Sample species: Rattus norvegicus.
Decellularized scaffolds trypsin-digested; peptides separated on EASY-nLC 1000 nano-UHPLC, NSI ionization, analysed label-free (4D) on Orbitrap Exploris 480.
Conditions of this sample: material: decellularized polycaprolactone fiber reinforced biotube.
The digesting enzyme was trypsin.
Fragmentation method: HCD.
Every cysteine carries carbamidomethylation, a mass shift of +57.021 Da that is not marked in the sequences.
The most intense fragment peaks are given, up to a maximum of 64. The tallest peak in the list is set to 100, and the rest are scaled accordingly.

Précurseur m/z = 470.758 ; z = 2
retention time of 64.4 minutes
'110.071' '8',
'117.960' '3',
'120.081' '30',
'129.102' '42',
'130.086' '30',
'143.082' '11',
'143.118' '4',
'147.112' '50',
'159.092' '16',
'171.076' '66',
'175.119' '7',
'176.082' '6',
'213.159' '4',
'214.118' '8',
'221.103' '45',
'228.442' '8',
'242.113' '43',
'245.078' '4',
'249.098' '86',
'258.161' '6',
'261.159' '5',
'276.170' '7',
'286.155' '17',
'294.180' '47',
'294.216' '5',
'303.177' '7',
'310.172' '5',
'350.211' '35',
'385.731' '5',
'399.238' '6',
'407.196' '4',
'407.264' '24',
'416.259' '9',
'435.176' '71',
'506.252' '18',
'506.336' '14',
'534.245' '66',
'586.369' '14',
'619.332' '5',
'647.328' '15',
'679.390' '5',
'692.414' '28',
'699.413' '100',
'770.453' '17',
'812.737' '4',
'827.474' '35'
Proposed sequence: [Gln->pyro-Glu]-QHWVIFK
Estimated probability: 0.90
Modified residues: cyclisation to pyroglutamate on the N-terminus
Monoisotopic mass: 939.4967 Da
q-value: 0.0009
From protein: FERM domain containing kindlin 3 (Fermt3, B2GVB9)
Organism: Rattus norvegicus
Stretches of unproven order: Q1-H2
Annotation:
110.071 → immonium H
120.081 → immonium F
129.102 → y(1)-H2O
130.086 → y(1)-NH3
147.112 → y(1)
159.092 → immonium W
213.159 → int. VI
221.103 → a(2)
249.098 → b(2)
258.161 → int. WV-CO
261.159 → int. IF
276.170 → y(2)-H2O
286.155 → int. WV
294.180 → y(2)
399.238 → int. WVI
407.264 → y(3)
435.176 → b(3)
506.252 → a(4)
506.336 → y(4)
534.245 → b(4)
619.332 → a(5)
647.328 → b(5)
692.414 → y(5)